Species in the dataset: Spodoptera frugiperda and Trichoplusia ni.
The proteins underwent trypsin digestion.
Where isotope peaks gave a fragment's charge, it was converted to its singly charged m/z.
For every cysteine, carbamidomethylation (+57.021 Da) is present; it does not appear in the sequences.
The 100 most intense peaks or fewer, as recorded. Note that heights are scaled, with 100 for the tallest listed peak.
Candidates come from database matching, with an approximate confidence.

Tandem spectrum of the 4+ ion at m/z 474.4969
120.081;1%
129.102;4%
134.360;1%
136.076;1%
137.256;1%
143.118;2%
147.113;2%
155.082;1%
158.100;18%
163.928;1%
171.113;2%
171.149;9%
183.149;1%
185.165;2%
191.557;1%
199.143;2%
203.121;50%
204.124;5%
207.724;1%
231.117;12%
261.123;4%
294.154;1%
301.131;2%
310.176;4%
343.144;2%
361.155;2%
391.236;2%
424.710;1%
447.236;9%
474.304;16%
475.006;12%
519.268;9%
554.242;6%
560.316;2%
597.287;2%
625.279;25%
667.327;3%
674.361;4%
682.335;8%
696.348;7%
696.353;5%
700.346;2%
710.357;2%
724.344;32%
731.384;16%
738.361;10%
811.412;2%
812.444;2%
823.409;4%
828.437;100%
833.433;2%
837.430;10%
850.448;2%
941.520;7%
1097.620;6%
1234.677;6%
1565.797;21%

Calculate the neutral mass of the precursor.
1893.958 Da, where the mass equals 4 times (m/z − 1.00728).

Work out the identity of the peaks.
y1-H2O = 129.102, Y immonium = 136.076, internal-VA-CO = 143.118, y1 = 147.113, internal-PG = 155.082, internal-VA = 171.113, internal-VV-CO = 171.149, internal-VV = 199.143, a2 = 203.121, a2 isotope = 204.124, b2 = 231.117, internal-HGV = 294.154, internal-HY = 301.131, y2 = 310.176, y3 = 447.236, internal-PGNLH = 519.268, y4 = 560.316, y5 = 674.361, internal-PGNLHY = 682.335, y6 = 731.384, y7-NH3 = 811.412, y7 = 828.437, y8 = 941.520, y10 = 1097.620, y11 = 1234.677, y14 = 1565.797

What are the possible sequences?
MVVAMEHGVIPGNLHYK (secure, 99%)

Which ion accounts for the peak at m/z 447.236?
The peak at m/z 447.236 is the ion y3, which here means the last 3 residues (HYK), charge 1+.